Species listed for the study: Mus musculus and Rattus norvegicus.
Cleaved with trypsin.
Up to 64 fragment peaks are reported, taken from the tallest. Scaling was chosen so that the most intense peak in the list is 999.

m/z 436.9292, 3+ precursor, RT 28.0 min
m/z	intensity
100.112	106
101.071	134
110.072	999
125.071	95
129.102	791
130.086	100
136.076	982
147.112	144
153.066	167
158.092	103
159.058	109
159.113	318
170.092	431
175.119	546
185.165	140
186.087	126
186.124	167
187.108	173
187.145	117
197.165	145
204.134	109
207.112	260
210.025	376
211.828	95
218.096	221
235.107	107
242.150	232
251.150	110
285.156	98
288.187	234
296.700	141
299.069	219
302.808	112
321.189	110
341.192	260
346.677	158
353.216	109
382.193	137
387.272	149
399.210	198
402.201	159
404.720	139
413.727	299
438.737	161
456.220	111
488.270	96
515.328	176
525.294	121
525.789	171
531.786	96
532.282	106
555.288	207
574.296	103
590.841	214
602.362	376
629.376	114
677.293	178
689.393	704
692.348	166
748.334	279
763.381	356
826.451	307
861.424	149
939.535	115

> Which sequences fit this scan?
KIQLHSSQVLR
ID confidence: 99%

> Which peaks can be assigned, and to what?
110.072 [immonium H]; 689.393 [y6]; 175.119 [y1]; 602.362 [y5]; 826.451 [y7]; 413.727 [y7++]; 590.841 [y10++]; 515.328 [y4]; 525.789 [y9-NH3++]; 402.201 [internal SSQV]; 387.272 [y3]; 404.720 [y7-H2O++]; 101.071 [immonium Q]; 525.294 [y9-H2O++]; 939.535 [y8]; 353.216 [b3-NH3]; 158.092 [y1-NH3]